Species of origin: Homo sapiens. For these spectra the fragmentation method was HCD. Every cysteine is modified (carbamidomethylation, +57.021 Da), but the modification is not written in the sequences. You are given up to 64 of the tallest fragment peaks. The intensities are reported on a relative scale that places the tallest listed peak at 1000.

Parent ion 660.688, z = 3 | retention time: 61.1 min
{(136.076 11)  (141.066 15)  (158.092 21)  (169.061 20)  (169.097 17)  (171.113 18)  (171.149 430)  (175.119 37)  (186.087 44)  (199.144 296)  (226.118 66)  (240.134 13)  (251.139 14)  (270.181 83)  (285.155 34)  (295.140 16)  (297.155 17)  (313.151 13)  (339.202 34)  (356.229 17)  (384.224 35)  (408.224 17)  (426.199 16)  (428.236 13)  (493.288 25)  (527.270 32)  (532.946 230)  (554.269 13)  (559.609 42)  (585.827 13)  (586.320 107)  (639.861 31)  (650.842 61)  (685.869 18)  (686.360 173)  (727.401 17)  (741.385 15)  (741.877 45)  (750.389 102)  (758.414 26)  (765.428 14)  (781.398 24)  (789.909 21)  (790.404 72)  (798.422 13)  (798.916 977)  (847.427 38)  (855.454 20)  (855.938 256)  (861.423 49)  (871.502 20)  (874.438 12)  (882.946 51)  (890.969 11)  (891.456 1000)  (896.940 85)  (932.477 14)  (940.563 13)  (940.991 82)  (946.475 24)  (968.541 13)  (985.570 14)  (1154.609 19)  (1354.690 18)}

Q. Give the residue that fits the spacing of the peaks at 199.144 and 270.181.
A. Taking the difference yields 71.037, in agreement with alanine (A), residue mass 71.037.

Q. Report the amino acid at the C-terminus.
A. It is arginine (R).

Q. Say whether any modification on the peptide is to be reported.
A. Yes, namely deamidation on Q10.

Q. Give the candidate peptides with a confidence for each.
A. VVANPQAEGQ(deam)LQWLNRR (very high)

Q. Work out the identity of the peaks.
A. 175.12 y1 | 985.57 y7 | 493.29 y7 2+ | 586.32 y9 2+ | 650.84 y10 2+ | 686.36 y11 2+ | 750.39 y12 2+ | 798.92 y13 2+ | 855.94 y14 2+ | 891.46 y15 2+ | 940.99 y16 2+ | 199.14 b2 | 270.18 b3 | 384.22 b4 | 158.09 y1-NH3 | 428.24 y3-NH3 | 727.40 y5-NH3 | 855.45 y6-NH3 | 968.54 y7-NH3 | 1154.61 y9-NH3 | 1354.69 y11-NH3 | 741.39 y12-H2O 2+ | 741.88 y12-NH3 2+ | 789.91 y13-H2O 2+ | 790.40 y13-NH3 2+ | 847.43 y14-NH3 2+ | 882.95 y15-NH3 2+ | 932.48 y16-NH3 2+ | 171.15 a2 | 356.23 a4 | 171.11 int. VA | 186.09 int. AN | 226.12 int. PQ | 285.16 int. VAN | 297.16 int. PQA | 426.20 int. PQAE